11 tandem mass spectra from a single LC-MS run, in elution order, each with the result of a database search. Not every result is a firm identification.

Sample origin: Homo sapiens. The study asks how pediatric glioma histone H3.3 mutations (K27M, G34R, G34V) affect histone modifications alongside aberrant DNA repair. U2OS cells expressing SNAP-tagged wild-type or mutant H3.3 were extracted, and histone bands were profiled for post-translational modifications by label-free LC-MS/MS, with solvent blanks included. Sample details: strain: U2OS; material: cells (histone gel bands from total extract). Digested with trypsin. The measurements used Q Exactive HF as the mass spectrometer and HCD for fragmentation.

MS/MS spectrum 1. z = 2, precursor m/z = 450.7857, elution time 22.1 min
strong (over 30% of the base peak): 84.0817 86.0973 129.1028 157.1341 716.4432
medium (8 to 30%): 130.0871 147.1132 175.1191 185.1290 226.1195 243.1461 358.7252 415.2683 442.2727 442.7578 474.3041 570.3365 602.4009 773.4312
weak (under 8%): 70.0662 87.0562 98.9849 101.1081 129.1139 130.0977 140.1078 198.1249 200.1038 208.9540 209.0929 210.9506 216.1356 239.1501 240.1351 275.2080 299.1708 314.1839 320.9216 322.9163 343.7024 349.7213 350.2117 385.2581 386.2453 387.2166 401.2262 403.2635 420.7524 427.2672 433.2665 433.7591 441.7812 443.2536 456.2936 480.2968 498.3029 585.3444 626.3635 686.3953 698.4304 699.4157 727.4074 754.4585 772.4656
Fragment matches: {"157.1341": "a2", "129.1028": "y1-H2O", "84.0817": "Imm-K-NH3", "716.4432": "y6", "86.0973": "Imm-L/I", "147.1132": "y1", "358.7252": "y6²⁺", "185.1290": "b2", "474.3041": "y4", "442.2727": "p-NH3²⁺", "130.0871": "y1-NH3", "602.4009": "y5", "415.2683": "y7²⁺", "243.1461": "int NK", "275.2080": "y2", "350.2117": "y6-NH3²⁺", "699.4157": "y6-NH3", "498.3029": "b5", "299.1708": "b3", "441.7812": "p-H2O²⁺", "87.0562": "Imm-N", "626.3635": "b6", "403.2635": "y3", "456.2936": "y4-H2O", "101.1081": "Imm-K", "427.2672": "b4", "385.2581": "y3-H2O", "480.2968": "b5-H2O", "200.1038": "int AQ", "754.4585": "b7", "314.1839": "int NKA"}
Top candidate: AINKAQKK (near certain)
Intensity explained: 76%
Cleavages seen: 7 of 7
Species: Homo sapiens
Another precursor seems to contribute: KSTGGKAPR [z=2] - y1 175.1191, b2 216.1356, y6 585.3444, y7 686.3953, b8 727.4074, y8 773.4312

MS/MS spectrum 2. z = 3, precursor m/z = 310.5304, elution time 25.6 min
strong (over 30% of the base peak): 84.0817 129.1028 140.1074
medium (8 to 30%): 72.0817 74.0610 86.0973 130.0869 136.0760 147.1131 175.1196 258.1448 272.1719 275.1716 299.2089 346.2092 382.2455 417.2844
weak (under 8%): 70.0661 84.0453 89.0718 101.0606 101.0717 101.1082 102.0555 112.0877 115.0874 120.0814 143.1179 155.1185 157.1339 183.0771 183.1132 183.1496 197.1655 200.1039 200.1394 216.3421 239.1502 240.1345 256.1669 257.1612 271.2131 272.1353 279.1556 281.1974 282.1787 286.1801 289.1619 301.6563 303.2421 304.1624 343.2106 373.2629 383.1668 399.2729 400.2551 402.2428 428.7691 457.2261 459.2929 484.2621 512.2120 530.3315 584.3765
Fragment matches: -
Top candidate: unidentified

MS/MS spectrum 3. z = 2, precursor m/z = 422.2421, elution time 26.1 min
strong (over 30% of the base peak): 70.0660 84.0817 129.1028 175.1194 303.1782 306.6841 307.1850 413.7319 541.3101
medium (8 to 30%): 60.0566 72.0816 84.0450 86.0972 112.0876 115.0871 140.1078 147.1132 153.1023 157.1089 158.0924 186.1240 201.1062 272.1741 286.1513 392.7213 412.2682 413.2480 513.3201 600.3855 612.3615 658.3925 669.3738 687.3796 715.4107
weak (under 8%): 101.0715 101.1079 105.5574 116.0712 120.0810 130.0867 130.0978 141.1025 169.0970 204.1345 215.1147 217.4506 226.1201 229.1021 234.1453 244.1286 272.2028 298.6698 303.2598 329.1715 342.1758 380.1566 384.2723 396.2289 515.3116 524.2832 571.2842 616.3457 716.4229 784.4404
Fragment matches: {"413.7319": "p-NH3²⁺", "303.1782": "y2", "175.1194": "y1", "541.3101": "b5", "158.0924": "y1-NH3", "687.3796": "y6", "112.0876": "Imm-R-NH3", "412.2682": "b4", "157.1089": "y1-H2O", "286.1513": "y2-NH3", "669.3738": "b6", "86.0972": "Imm-L/I", "84.0450": "Imm-E-H2O", "524.2832": "b5-NH3", "101.0715": "Imm-Q", "616.3457": "y5", "384.2723": "a4"}
Top candidate: RAALEQR (very likely)
Intensity explained: 35%
Cleavages seen: 5 of 6

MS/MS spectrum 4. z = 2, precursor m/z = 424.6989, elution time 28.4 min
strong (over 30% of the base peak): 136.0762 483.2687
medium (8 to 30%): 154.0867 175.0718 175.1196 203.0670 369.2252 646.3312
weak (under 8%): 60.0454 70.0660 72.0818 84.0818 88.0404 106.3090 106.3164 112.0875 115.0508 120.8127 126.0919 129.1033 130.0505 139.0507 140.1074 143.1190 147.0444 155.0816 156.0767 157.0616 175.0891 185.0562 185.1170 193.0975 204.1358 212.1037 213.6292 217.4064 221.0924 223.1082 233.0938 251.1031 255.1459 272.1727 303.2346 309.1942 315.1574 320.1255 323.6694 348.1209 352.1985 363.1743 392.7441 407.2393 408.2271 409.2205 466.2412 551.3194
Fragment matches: {"136.0762": "Imm-Y", "483.2687": "y5", "175.0718": "a2", "646.3312": "y6", "369.2252": "y3", "203.0670": "b2", "175.1196": "y1", "70.0660": "Imm-P", "223.1082": "int SY-CO", "221.0924": "int YG", "352.1985": "y3-NH3", "88.0404": "a1", "323.6694": "y6²⁺", "348.1209": "b3-H2O", "272.1727": "y2", "60.0454": "Imm-S", "255.1459": "y2-NH3", "115.0508": "int GG", "409.2205": "y4-NH3", "185.0562": "b2-H2O", "466.2412": "y5-NH3", "193.0975": "int YG-CO", "212.1037": "int GGP", "233.0938": "int SY-H2O", "155.0816": "int GP", "315.1574": "y6-NH3²⁺", "112.0875": "Imm-R-NH3", "251.1031": "int SY", "213.6292": "y4²⁺"}
Top candidate: DSYGGPPR (very likely)
Intensity explained: 80%
Cleavages seen: 6 of 7

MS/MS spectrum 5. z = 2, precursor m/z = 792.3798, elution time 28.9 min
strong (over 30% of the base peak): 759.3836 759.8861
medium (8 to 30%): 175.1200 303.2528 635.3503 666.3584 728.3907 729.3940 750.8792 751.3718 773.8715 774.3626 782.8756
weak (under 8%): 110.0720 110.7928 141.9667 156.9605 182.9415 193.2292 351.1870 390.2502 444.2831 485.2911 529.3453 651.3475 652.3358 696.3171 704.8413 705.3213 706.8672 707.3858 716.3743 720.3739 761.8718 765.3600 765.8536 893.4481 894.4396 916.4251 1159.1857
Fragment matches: -
Top candidate: unassigned

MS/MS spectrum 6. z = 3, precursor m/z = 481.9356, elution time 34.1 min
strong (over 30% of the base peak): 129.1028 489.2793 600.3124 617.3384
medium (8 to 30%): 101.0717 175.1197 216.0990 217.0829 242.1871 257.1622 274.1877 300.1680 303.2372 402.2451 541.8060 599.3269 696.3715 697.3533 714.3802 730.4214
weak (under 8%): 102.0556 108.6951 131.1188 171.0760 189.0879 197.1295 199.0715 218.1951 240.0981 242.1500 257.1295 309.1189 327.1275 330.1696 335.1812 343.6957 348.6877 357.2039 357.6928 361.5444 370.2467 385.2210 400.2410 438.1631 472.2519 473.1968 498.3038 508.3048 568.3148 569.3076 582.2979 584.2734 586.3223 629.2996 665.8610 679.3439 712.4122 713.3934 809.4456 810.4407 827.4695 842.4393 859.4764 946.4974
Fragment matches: {"489.2793": "y4", "617.3384": "y5", "600.3124": "y5-NH3", "175.1197": "y1", "730.4214": "y6", "714.3802": "b6", "101.0717": "Imm-Q", "402.2451": "y3", "697.3533": "b6-NH3", "599.3269": "y5-H2O", "300.1680": "y5-H2O²⁺", "274.1877": "y2", "242.1871": "b2", "257.1622": "y2-NH3", "216.0990": "int QS", "217.0829": "int SE", "696.3715": "b6-H2O", "370.2467": "b3", "713.3934": "y6-NH3", "199.0715": "int SE-H2O", "385.2210": "y3-NH3", "348.6877": "b6-H2O²⁺", "472.2519": "y4-NH3", "242.1500": "int LQ", "102.0556": "Imm-E", "568.3148": "b5-NH3", "498.3038": "b4", "946.4974": "y8", "189.0879": "int SE-CO", "665.8610": "y11²⁺", "357.6928": "b6²⁺", "827.4695": "b7", "330.1696": "int SEL", "357.2039": "y6-NH3²⁺", "473.1968": "int QQSE", "712.4122": "y6-H2O", "859.4764": "y7", "842.4393": "y7-NH3", "810.4407": "b7-NH3", "809.4456": "b7-H2O"}
Top candidate: LKQQSELQSQVR (near certain)
Intensity explained: 78%
Cleavages seen: 11 of 11
Species: Homo sapiens

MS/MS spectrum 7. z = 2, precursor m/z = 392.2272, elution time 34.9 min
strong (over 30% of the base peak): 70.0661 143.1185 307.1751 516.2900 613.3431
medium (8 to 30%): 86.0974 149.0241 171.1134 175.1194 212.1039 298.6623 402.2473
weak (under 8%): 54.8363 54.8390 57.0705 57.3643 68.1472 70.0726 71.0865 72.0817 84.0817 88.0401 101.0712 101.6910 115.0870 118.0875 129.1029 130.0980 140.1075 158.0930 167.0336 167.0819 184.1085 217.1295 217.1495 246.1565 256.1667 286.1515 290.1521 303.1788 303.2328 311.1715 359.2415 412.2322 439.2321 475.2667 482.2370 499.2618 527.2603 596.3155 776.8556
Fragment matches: {"307.1751": "y5²⁺", "143.1185": "a2", "70.0661": "Imm-P", "613.3431": "y5", "516.2900": "y4", "86.0974": "Imm-L/I", "298.6623": "y5-NH3²⁺", "402.2473": "y3", "212.1039": "int PN", "175.1194": "y1", "171.1134": "b2", "303.1788": "y2", "499.2618": "y4-NH3", "311.1715": "int PNV", "184.1085": "int PN-CO", "72.0817": "Imm-V", "596.3155": "y5-NH3", "286.1515": "y2-NH3", "439.2321": "int PNVQ", "158.0930": "y1-NH3", "101.0712": "Imm-Q"}
Top candidate: GLPNVQR (very likely)
Intensity explained: 87%
Cleavages seen: 5 of 6
Species: Homo sapiens

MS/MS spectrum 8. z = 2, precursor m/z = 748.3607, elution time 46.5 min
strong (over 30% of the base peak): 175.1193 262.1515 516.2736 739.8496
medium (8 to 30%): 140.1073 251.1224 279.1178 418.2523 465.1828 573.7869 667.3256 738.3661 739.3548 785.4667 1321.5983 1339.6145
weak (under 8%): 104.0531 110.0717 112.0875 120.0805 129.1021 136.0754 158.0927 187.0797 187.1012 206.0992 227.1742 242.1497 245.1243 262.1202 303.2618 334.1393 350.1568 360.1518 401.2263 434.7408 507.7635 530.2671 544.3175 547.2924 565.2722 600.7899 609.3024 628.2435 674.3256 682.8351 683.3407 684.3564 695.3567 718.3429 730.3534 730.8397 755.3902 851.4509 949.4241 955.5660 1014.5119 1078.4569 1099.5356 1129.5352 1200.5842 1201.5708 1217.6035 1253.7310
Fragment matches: {"516.2736": "y8²⁺", "175.1193": "y1", "739.8496": "p-NH3²⁺", "251.1224": "a2", "739.3548": "p-H2O²⁺", "738.3661": "y6-NH3", "279.1178": "b2", "465.1828": "b4", "667.3256": "y5-NH3", "418.2523": "y3", "1321.5983": "b11", "573.7869": "y9²⁺", "851.4509": "y7-NH3", "755.3902": "y6", "507.7635": "y8-NH3²⁺", "112.0875": "Imm-R-NH3", "1200.5842": "y10-NH3", "1078.4569": "b9", "350.1568": "b3", "684.3564": "y5", "1014.5119": "y8-NH3", "609.3024": "y10²⁺", "434.7408": "y7²⁺", "683.3407": "y11²⁺ 13C", "120.0805": "Imm-F", "104.0531": "Imm-M", "334.1393": "int FAD", "682.8351": "y11²⁺", "158.0927": "y1-NH3", "530.2671": "y4-NH3", "136.0754": "Imm-Y", "565.2722": "y9-NH3²⁺", "547.2924": "y4", "1129.5352": "y9-NH3", "628.2435": "b5", "110.0717": "Imm-H", "674.3256": "y11-NH3²⁺", "949.4241": "b8", "600.7899": "y10-NH3²⁺", "401.2263": "y3-NH3", "1217.6035": "y10"}
Top candidate: MFADYLAHESRR (near certain)
Intensity explained: 71%
Cleavages seen: 10 of 11
Species: Homo sapiens

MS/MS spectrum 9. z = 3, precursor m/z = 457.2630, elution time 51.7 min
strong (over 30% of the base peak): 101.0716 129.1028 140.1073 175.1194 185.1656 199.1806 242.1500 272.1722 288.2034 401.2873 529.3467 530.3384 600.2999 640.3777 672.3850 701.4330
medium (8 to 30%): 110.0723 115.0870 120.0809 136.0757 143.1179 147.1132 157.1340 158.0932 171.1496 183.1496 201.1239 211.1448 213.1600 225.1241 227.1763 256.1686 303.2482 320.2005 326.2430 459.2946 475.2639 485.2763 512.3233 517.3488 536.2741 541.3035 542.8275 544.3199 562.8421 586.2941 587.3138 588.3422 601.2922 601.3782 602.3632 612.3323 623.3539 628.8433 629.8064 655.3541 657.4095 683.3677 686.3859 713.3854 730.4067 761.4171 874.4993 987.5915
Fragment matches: -
Top candidate: unknown

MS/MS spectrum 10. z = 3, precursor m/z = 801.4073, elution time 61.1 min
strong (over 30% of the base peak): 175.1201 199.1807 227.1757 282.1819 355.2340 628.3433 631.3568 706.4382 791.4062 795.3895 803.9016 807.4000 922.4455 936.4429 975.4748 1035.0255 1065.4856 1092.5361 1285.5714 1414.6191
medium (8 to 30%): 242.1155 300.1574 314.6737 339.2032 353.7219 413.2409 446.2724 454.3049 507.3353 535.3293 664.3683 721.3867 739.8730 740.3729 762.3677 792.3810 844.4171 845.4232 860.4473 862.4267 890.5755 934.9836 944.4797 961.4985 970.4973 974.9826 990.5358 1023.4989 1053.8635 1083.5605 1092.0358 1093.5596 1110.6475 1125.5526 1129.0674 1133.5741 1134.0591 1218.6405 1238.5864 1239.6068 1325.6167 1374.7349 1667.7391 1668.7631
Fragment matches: -
Top candidate: no reliable match

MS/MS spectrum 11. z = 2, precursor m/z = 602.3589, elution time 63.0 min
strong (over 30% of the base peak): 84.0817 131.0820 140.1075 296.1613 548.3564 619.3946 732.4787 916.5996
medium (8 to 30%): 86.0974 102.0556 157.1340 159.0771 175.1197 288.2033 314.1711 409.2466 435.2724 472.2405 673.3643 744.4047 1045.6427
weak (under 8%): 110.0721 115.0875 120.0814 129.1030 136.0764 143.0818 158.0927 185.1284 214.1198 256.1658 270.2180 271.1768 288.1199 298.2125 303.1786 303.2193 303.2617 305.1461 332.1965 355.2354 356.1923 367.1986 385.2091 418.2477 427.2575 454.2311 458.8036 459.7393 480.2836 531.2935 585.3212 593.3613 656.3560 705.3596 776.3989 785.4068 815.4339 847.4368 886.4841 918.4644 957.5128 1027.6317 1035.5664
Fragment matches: -
Top candidate: not identified